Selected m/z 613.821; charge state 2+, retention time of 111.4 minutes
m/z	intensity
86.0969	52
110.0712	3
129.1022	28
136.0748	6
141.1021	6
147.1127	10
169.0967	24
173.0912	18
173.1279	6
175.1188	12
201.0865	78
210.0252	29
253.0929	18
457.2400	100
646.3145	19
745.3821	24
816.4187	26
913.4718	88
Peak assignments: 175.1188 -> y1 +R; 646.3145 -> y5; 745.3821 -> y6 +V; 816.4187 -> y7 +A; 913.4718 -> y8 +P; 457.2400 -> y8 2+; 201.0865 -> b2 +AE; 173.0912 -> a2; 141.1021 -> internal-PA-CO; 169.0967 -> internal-PA; 86.0969 -> immonium L/I
Sequence: AELPAVDENLR
Confidence in the match: 99%
Mods: none; Formula: C52H87N15O19; Theoretical neutral mass: 1225.6303 Da; Matched intensity: 82%; Bond coverage: 6 of 10; Protein: Heme/hemin ABC transporter, periplasmic heme/hemin-binding protein (PP_4689, Q88DX9); Position in protein: 117-127; Species: Pseudomonas putida; Observed mass: 1225.627 Da

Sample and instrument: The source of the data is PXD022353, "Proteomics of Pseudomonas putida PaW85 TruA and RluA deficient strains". Organism: Pseudomonas putida KT2440. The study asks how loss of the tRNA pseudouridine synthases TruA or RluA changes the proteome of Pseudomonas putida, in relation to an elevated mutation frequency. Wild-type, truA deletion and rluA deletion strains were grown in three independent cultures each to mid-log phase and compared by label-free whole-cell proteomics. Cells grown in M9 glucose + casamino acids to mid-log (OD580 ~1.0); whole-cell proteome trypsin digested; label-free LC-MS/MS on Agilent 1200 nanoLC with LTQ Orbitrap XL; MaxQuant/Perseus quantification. Sample details: strain: PaW85 (KT2440 isogenic); material: whole cells; genotype: truA deletion; medium: M9 glucose + casamino acids; time: mid-log phase. Digested with trypsin. These spectra were measured on LTQ Orbitrap XL.